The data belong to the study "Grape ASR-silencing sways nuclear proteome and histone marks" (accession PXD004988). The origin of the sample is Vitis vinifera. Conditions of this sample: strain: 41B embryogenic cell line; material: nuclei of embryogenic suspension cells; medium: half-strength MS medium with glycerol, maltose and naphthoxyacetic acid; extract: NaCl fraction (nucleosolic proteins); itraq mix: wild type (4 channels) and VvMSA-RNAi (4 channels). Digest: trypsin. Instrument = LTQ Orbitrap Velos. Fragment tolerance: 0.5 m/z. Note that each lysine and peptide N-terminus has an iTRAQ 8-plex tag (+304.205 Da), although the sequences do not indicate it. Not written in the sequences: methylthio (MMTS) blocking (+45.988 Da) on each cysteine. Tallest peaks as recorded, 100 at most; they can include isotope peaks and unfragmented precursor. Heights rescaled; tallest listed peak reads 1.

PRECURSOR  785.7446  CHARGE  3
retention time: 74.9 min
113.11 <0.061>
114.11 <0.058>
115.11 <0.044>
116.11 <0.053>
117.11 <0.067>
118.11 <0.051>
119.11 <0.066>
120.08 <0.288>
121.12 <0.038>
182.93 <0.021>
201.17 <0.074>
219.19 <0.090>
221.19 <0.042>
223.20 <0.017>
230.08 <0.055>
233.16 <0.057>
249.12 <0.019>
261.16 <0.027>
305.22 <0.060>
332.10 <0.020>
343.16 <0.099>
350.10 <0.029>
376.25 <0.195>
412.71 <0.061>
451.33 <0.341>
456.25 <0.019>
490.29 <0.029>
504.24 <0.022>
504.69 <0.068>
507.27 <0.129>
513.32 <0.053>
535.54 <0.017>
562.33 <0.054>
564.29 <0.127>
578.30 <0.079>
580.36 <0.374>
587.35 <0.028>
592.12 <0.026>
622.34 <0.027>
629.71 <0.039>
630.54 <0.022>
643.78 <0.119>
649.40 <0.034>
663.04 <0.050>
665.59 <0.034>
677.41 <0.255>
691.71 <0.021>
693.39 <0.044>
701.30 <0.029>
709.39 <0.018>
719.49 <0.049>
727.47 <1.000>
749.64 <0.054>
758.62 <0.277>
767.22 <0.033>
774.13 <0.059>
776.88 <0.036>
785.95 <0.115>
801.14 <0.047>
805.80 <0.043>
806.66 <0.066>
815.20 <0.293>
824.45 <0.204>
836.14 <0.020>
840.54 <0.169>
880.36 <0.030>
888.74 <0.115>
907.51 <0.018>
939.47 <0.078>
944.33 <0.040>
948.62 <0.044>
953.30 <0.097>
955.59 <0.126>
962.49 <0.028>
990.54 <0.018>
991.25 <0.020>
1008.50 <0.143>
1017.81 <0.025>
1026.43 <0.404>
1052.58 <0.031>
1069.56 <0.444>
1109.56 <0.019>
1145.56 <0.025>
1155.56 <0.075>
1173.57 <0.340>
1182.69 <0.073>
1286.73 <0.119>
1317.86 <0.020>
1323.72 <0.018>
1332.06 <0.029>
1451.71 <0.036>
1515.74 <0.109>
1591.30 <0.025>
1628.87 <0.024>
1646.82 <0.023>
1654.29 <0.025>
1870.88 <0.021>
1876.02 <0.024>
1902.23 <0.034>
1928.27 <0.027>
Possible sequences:
  AMGIM[Oxidation]N[Deamidated]SFINDIFEK: 99%
Modified residues: oxidation on M5 and deamidation on N6 | Formula: C91[13C]14H167N23[15N]2O31S2 | Mass error: +0.3 ppm | Share of listed intensity explained: 67% | Bond coverage: 14 of 14 | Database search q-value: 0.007
Fragment annotation: 451.33 (y1), 580.36 (y2), 727.47 (y3), 840.54 (y4), 955.59 (y5), 1069.56 (y6), 1182.69 (y7), 665.59 (y8(2+)), 376.25 (b1), 507.27 (b2), 564.29 (b3), 677.41 (b4), 824.45 (b5), 939.47 (b6), 1026.43 (b7), 1173.57 (b8), 587.35 (b8(2+)), 1286.73 (b9), 643.78 (b9(2+)), 1515.74 (b11), 758.62 (b11(2+)), 1628.87 (b12), 815.20 (b12(2+)), 888.74 (b13(2+)), 953.30 (b14(2+)), 562.33 (y2-H2O), 1052.58 (y6-NH3), 1008.50 (b7-H2O), 1155.56 (b8-H2O), 578.30 (b8-H2O(2+)), 649.40 (a4)